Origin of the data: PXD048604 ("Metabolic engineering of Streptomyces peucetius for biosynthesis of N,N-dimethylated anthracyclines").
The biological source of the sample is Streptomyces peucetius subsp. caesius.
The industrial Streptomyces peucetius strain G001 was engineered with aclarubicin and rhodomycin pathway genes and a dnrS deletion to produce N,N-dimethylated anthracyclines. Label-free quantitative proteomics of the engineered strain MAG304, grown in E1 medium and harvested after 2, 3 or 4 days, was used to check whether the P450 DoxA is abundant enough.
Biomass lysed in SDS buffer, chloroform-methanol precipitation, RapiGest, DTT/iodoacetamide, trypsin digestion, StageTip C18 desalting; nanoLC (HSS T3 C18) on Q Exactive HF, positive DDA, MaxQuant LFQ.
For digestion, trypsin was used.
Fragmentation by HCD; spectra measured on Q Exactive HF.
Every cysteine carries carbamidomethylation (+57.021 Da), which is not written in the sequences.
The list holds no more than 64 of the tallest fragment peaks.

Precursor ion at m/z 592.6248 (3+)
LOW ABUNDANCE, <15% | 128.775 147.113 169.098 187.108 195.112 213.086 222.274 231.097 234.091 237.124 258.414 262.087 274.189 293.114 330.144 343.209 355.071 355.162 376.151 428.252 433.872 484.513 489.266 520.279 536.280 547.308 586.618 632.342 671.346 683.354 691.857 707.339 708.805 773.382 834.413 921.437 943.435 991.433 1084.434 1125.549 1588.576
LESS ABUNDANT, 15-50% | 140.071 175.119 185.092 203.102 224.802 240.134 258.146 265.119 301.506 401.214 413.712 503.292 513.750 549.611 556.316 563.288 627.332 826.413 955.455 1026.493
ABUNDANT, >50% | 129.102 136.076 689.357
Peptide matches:
1. ETYEKVAEHGEQTVR [very strong]
Mods: none
Formula: C75H118N22O28
Share of listed intensity explained: 60%
Cleavages seen: 13 of 14
Organism: Streptomyces peucetius
Residues the ladder does not order: Q12-T13
Assignments: [(136.076, "imm Y"), (175.119, "y1"), (203.102, "a2"), (213.086, "b2-H2O"), (231.097, "b2"), (237.124, "int. TY-CO"), (240.134, "int. EK-H2O"), (258.146, "int. EK"), (265.119, "int. TY"), (274.189, "y2"), (293.114, "int. YE"), (376.151, "b3-H2O"), (413.712, "y7++"), (428.252, "int. EKVA"), (503.292, "y4"), (513.750, "y9++"), (520.279, "int. YEKV"), (549.611, "y14+++"), (563.288, "y10++"), (586.618, "precursor-H2O+++"), (627.332, "y11++"), (632.342, "y5"), (671.346, "y6-H2O"), (689.357, "y6"), (691.857, "y12++"), (773.382, "y13++"), (826.413, "y7"), (955.455, "y8"), (1026.493, "y9"), (1125.549, "y10")]